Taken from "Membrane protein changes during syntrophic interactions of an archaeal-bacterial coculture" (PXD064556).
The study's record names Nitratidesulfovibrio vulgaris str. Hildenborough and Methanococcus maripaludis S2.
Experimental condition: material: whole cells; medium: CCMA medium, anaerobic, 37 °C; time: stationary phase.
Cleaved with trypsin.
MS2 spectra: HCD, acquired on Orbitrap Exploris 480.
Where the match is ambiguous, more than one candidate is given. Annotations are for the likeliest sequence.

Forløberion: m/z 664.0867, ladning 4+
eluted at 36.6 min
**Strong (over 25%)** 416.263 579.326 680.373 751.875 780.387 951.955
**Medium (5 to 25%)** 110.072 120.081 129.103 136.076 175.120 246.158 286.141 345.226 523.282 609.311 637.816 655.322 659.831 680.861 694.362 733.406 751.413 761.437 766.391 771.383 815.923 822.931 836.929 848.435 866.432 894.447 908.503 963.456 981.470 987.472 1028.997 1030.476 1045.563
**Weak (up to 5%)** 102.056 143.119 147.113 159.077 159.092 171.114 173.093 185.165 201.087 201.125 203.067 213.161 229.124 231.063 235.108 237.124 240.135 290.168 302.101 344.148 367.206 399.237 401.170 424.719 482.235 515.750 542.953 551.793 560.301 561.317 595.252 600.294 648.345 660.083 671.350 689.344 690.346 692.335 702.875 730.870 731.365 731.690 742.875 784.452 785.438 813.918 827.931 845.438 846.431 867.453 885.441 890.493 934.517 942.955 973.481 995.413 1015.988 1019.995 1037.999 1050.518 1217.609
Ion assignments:
  175.120 y1
  246.158 y2
  345.226 y3
  416.263 y4
  579.326 y5
  290.168 y5^2
  680.373 y6
  751.413 y7
  866.432 y8
  981.470 y9
  690.346 y13^2
  561.317 b5
  648.345 b6
  761.437 b7
  908.503 b8
  1045.563 b9
  523.282 b9^2
  551.793 b10^2
  1217.609 b11
  609.311 b11^2
  637.816 b12^2
  694.362 b13^2
  751.875 b14^2
  780.387 b15^2
  836.929 b16^2
  894.447 b17^2
  951.955 b18^2
  987.472 b19^2
  1037.999 b20^2
  692.335 b20^3
  399.237 y4-17
  733.406 y7-18
  367.206 y7-18^2
  848.435 y8-18
  424.719 y8-18^2
  963.456 y9-18
  482.235 y9-18^2
  890.493 b8-18
  742.875 b14-18^2
  771.383 b15-18^2
  827.931 b16-18^2
  885.441 b17-18^2
  942.955 b18-18^2
  1028.997 b20-18^2
  659.831 prec-17^4
  143.119 int GL-28
  171.114 int GL
  173.093 int AT
  201.125 int SL
  203.067 int DD-28
  231.063 int DD
  235.108 int FS
  286.141 int DGL
  302.101 int DDA
  344.148 int LDD
  401.170 int DGLD
  110.072 Imm-H
  120.081 Imm-F
  136.076 Imm-Y
  660.083 prec-17^4 13C
Putative IDs:
#1 GRFSLSLFHGDGLDGLDDATYAVAR (almost certain)
Calculated mass: 2652.2932 Da | Bond coverage: 20 of 24 | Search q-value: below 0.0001 | Source protein: Peptidase, M16 family, putative (DVU_2379, Q729H2) | Position in protein: 581-605 | Measured neutral mass: 2652.318 Da | Residues whose order the peaks leave open: G1-L5